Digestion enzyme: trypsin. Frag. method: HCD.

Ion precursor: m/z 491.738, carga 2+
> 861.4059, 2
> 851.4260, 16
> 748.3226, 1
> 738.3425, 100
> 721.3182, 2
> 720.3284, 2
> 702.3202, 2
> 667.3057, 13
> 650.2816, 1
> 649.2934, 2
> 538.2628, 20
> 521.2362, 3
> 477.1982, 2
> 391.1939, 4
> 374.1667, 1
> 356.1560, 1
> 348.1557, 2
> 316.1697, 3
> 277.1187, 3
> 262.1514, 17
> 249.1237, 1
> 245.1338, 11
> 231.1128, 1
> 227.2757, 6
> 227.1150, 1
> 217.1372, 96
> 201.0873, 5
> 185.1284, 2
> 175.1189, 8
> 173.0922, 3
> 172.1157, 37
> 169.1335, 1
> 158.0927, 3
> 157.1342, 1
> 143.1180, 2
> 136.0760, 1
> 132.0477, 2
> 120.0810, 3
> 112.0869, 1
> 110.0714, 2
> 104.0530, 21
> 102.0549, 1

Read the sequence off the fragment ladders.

At charge 2+, a precursor m/z of 491.738 gives a neutral mass of 981.461 Da.

y series read C-terminus first; origin at water plus a proton (19.018):
y1 175.1189: +156.1011 = R
y2 262.1514: +87.0325 = S
y3 391.1939: +129.0425 = E
y4 538.2628: +147.0689 = F
y5 667.3057: +129.0429 = E
y6 738.3425: +71.0368 = A
y7 851.4260: +113.0835 = L/I
Difference between MH+ and the last y ion: 131.04 = M

b series, N-terminal residue first, counted from a proton (1.007):
b2 245.1338: +244.1265 = a gap that may be F + P, or L/I + M (this step gives no order)
b3 316.1697: +71.0359 = A
b? 721.3182: +405.1485 = an unassigned stretch
From the end of the b ladder to the whole peptide (MH+, less water): 243.14 = a gap that may be D + K, or R + S (this step gives no order)

Peptide match MIAEFESR; calc. mass 981.459 Da. These steps cannot tell L from I.

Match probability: 99%
Assignments: 102.0549: imm. E | 104.0530: imm. M | 112.0869: imm. R-NH3 | 120.0810: imm. F | 157.1342: int(IA-CO) | 158.0927: y1-NH3 | 173.0922: int(AE-CO) | 175.1189: y1 | 185.1284: int(IA) | 201.0873: int(AE) | 217.1372: a2 | 245.1338: b2 | 249.1237: int(EF-CO) | 262.1514: y2 | 277.1187: int(EF) | 316.1697: b3 | 348.1557: int(AEF) | 374.1667: y3-NH3 | 391.1939: y3 | 477.1982: int(AEFE) | 521.2362: y4-NH3 | 538.2628: y4 | 649.2934: y5-H2O | 650.2816: y5-NH3 | 667.3057: y5 | 720.3284: y6-H2O | 721.3182: b6 | 738.3425: y6 | 851.4260: y7